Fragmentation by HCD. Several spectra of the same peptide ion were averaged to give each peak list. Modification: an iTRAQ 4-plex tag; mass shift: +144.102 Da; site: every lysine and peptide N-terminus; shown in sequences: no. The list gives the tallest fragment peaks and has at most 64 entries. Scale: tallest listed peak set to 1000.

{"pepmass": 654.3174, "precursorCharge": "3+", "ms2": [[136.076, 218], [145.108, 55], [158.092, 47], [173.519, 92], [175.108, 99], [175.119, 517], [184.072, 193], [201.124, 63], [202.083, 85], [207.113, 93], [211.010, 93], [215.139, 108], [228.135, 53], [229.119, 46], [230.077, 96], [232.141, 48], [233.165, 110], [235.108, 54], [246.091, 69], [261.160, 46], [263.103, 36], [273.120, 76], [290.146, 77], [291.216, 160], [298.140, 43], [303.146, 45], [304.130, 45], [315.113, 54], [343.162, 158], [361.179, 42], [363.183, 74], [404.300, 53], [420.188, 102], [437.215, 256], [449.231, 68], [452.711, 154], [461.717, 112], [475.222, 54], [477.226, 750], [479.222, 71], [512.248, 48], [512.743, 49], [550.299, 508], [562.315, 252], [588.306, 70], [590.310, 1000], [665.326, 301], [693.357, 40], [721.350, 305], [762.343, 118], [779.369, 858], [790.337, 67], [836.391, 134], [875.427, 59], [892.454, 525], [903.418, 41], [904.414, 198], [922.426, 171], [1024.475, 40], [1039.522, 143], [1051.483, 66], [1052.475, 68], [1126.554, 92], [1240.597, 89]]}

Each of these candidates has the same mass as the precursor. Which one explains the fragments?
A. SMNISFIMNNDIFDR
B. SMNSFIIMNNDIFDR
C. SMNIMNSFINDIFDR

SMNIMNSFINDIFDR, labeled C.

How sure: 99%
Ion assignments: b4 590.310, y6 779.369, b3 477.226, y7 892.454, y1 175.119, y4 550.299, b5 721.350, y5 665.326, y3 437.215, a4 562.315, b7-H2O 904.414, internal-NS-H2O 184.072, b7 922.426, internal-IND 343.162, y8 1039.522, y6-NH3 762.343, internal-FI-CO 233.165, y3-NH3 420.188, internal-ND 230.077, internal-SF-CO 207.113, y9 1126.554, y10 1240.597, internal-NS 202.083, y2 290.146, y2-NH3 273.120, b2 363.183, internal-MN 246.091, a3 449.231, b8-NH3 1052.475, b8-H2O 1051.483, internal-DI-CO 201.124, y7-NH3 875.427, whole tag 145.108, internal-SF 235.108, internal-NI 228.135, b1 232.141, y1-NH3 158.092, internal-DI 229.119, internal-FI 261.160, a5 693.357, internal-FD 263.103